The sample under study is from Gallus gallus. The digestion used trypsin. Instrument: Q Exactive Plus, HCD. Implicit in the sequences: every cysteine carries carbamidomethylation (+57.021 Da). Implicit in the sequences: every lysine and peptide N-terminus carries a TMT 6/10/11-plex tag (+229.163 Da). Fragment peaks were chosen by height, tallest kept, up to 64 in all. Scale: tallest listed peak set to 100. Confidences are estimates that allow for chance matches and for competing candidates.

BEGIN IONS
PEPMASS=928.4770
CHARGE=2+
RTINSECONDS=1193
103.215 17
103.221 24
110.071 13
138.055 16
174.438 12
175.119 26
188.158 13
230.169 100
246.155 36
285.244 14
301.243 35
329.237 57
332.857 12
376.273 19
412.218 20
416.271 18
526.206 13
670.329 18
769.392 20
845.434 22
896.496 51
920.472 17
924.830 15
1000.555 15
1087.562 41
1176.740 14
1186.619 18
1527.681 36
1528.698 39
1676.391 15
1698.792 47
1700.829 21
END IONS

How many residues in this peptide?
15 residues.

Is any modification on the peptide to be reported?
Nope.

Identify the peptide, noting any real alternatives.
VSGGWELEVHGTEAR (prob. 99%)

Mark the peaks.
tag ion: 230.169
b1: 329.237
b8: 1087.562
y2: 246.155
a1: 301.243
y1: 175.119
b6: 845.434
y7: 769.392
y6: 670.329
b2: 416.271
b9: 1186.619
immonium H: 110.071

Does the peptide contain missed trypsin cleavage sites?
No missed cleavages.